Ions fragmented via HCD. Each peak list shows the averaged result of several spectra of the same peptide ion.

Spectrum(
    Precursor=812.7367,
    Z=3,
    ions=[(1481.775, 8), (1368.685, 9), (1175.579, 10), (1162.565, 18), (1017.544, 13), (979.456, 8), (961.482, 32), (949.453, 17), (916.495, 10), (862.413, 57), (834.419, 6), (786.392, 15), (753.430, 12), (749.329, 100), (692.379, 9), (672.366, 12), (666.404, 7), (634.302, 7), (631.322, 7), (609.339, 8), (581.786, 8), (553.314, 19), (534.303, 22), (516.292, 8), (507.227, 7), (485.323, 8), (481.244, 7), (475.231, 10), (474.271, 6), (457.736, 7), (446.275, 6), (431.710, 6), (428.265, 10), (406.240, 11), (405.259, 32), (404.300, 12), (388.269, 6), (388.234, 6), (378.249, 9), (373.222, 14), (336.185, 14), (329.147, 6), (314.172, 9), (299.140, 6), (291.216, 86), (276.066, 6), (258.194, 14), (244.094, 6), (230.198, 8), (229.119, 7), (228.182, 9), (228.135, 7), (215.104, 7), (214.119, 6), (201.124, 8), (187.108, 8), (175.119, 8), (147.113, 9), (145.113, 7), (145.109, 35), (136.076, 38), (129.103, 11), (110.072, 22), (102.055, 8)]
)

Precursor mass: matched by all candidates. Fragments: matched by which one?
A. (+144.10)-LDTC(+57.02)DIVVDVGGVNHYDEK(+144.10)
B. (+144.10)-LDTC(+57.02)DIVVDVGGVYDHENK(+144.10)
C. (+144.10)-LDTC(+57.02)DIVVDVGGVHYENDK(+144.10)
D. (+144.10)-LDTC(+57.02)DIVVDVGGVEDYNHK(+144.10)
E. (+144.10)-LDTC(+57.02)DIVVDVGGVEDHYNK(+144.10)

Best fit: B

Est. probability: 0.99
Peak identities: 291.216 y_1, 405.259 y_2, 534.303 y_3, 336.185 y_4(2+), 786.392 y_5, 949.453 y_6, 475.231 y_6(2+), 1162.565 y_9, 581.786 y_9(2+), 631.322 y_10(2+), 258.194 b_1, 373.222 b_2, 474.271 b_3, 634.302 b_4, 749.329 b_5, 862.413 b_6, 961.482 b_7, 1175.579 b_9, 388.234 y_2-NH3, 516.292 y_3-H2O, 230.198 a_1, 446.275 a_3, 834.419 a_6, 187.108 internal VD-CO, 201.124 internal DI-CO, 214.119 internal VGG, 215.104 internal VD, 229.119 internal DI, 244.094 internal EN, 276.066 internal C(+57.02)D, 314.172 internal VVD, 329.147 internal DVGG, 102.055 imm(E), 110.072 imm(H), 136.076 imm(Y), 145.109 whole tag